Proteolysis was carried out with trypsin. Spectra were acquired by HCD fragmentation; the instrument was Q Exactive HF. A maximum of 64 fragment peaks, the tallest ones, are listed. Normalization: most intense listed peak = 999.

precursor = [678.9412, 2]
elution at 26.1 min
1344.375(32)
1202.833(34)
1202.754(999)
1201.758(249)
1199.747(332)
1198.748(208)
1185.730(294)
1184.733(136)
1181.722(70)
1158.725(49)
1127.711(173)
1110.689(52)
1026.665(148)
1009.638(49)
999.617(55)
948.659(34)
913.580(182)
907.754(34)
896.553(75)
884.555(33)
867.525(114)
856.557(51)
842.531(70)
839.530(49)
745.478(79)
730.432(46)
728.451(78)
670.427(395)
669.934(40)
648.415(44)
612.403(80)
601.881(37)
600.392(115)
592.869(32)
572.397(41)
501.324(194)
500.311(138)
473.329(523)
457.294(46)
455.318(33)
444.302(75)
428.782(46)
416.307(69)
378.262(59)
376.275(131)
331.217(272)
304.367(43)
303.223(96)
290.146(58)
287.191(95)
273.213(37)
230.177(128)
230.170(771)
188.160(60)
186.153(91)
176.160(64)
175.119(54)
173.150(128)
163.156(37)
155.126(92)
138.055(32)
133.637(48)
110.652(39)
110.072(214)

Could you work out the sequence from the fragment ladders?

Precursor: m/z 678.9412; charge: 2+; neutral mass: 1355.868 Da.

y ions, from the C-terminus, starting at water plus a proton (19.018):
y1 376.275: +357.257 = K(+229.16)
y2 473.329: +97.054 = P
y ion 856.557: +383.228 = a gap of unknown composition
y ion 913.580: +57.023 = G
y ion 1026.665: +113.085 = L/I
From the end of the y ladder to the whole peptide (MH+): 330.21 = T with the terminal +229.16

b series, reading in from the N-terminus, initial value a proton (1.007):
b1 331.217: +330.210 = T with the terminal +229.16
b2 444.302: +113.085 = L/I
b3 501.324: +57.022 = G
b4 600.392: +99.068 = V
b5 728.451: +128.059 = Q
b6 884.555: +156.104 = R
From the final b ion to the full peptide (MH+, water subtracted): 454.31 = a gap consistent with K(+229.16) + P

Record: peptide (+229.16)-TLGVQRPK(+229.16), matched; mass 1355.865 Da, calculated. Note that the steps do not separate L from I.

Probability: 99%
Interpreted peaks: [(230.170, "whole tag"), (473.329, "y2+"), (670.427, "precursor-NH3++"), (331.217, "b1+"), (501.324, "b3+"), (913.580, "y6+"), (1026.665, "y7+"), (376.275, "y1+"), (600.392, "b4+"), (867.525, "b6-NH3+"), (303.223, "a1+"), (612.403, "y3-NH3+"), (728.451, "b5+"), (896.553, "y6-NH3+"), (444.302, "b2+"), (416.307, "a2+"), (856.557, "y5+"), (839.530, "y5-NH3+"), (1009.638, "y7-NH3+"), (428.782, "y5++"), (457.294, "y6++"), (572.397, "a4+"), (669.934, "precursor-H2O++"), (884.555, "b6+"), (455.318, "y2-H2O+")]